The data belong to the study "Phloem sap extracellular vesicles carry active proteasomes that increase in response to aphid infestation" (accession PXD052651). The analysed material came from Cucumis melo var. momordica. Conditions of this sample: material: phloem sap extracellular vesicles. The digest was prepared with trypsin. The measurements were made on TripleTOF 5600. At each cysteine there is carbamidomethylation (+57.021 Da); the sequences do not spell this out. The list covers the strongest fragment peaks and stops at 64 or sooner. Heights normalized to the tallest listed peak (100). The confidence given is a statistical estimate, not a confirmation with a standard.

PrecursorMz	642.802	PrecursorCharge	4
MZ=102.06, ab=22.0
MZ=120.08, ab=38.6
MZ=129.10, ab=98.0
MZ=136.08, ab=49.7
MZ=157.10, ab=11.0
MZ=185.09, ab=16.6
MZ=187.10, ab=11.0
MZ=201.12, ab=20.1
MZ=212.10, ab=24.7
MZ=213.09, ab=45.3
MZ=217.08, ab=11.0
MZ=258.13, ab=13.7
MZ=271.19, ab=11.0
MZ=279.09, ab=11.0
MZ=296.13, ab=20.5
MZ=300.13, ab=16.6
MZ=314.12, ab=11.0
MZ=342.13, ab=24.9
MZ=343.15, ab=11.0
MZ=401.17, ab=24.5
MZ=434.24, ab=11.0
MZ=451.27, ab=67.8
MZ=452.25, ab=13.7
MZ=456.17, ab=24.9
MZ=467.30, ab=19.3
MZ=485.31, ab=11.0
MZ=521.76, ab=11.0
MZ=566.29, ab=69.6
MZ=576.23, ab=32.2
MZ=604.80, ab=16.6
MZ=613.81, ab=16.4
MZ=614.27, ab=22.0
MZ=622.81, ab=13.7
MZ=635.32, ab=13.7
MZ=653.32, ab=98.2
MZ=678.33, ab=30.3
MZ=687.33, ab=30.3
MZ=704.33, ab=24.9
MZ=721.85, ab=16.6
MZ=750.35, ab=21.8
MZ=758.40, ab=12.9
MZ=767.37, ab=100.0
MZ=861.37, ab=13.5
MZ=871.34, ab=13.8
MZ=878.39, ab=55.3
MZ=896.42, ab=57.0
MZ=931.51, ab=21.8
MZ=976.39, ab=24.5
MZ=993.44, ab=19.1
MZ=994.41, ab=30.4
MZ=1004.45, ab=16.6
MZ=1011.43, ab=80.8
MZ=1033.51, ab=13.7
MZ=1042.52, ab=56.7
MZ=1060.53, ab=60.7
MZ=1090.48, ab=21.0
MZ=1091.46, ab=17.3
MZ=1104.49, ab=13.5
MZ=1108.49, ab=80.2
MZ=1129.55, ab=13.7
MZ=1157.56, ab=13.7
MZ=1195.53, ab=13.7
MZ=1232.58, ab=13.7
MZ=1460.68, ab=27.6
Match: EVKKPGEYEPSESPDENSDYLR - almost certain
Modified residues: none
Molecular formula: C110H166N28O43
Matched intensity: 73%
Cleavages seen: 12 of 21
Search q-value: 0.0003
Protein: Phospholipase D (E5676_scaffold655G001730, A0A5D3E0E7)
Position in protein: 625-646
Fragment annotation: a1 102.06, imm. Y 136.08, int PS 185.09, a2 201.12, int PD 213.09, int SE 217.08, int PDE 342.13, int PSES 401.17, y3-NH3 434.24, y3 451.27, int PDEN 456.17, b4-H2O 467.30, b4 485.31, b9-H2O++ 521.76, y4 566.29, int PGEYE 576.23, b11-H2O++ 613.81, b11++ 622.81, y5-H2O 635.32, y5 653.32, b12-H2O++ 678.33, b12++ 687.33, b13-H2O++ 721.85, y6-NH3 750.35, y6 767.37, y7-H2O 878.39, y7 896.42, b8 931.51, y8-H2O 993.44, y8-NH3 994.41, y8 1011.43, b9-H2O 1042.52, b9 1060.53, y9-H2O 1090.48, y9-NH3 1091.46, y9 1108.49, y10 1195.53, b13 1460.68